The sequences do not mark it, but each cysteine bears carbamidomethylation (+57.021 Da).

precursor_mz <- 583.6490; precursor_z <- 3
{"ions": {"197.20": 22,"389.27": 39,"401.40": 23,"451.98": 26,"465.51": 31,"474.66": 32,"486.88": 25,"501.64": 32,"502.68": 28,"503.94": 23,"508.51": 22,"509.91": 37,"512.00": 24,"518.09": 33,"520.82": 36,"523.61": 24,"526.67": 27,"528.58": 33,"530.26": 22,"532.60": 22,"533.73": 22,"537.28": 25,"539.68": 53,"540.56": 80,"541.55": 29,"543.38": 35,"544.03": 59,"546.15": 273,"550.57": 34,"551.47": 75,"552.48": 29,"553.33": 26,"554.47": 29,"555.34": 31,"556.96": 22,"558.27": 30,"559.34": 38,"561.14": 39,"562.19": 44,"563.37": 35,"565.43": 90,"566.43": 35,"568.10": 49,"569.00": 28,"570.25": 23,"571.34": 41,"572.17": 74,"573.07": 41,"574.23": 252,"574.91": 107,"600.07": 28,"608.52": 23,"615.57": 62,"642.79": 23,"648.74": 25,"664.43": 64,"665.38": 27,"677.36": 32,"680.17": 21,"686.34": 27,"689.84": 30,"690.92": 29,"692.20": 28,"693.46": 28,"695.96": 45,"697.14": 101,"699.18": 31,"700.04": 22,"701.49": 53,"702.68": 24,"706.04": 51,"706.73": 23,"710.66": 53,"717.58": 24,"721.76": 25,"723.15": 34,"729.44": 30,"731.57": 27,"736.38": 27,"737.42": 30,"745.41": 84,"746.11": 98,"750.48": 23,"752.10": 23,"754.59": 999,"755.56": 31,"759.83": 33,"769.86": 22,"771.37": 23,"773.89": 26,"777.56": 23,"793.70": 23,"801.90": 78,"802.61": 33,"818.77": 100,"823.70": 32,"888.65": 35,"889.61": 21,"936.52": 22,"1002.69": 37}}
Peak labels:
| m/z | ion |
|---|---|
| 754.59 | y13^2+ |
| 546.15 | y14^3+ |
| 697.14 | y12^2+ |
| 818.77 | y14^2+ |
| 745.41 | b13^2+ or y13-18^2+ |
| 551.47 | y5 |
| 664.43 | y6 |
| 1002.69 | y9 |
| 888.65 | y8 |
| 552.48 | y5 isotope |
| 665.38 | y6 isotope |
| 889.61 | y8 isotope |
Sequence: IKDYNINSHLSGFIK
Assignment confidence: 0.99
Modifications: none; Theoretical neutral mass: 1747.9257 Da; Precursor error: -0.3 ppm; Matched intensity: 36%; Source protein: Uncharacterized phosphatase PhoE (phoE, O07617); Species: Bacillus subtilis; Observed mass: 1747.925 Da

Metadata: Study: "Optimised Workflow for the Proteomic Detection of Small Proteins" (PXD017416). The biological material was derived from Bacillus subtilis subsp. subtilis str. 168. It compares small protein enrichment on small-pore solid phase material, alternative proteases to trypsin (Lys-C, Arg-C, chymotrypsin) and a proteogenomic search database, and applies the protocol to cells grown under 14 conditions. Sample conditions: strain: 168 trp+; material: cells (intracellular proteins); extract: Arg-C digest; method: LTQ Orbitrap Elite, CID. The protease here was trypsin. Fragment ions were generated by CID. MS2 resolution: low (0.5 m/z tolerance).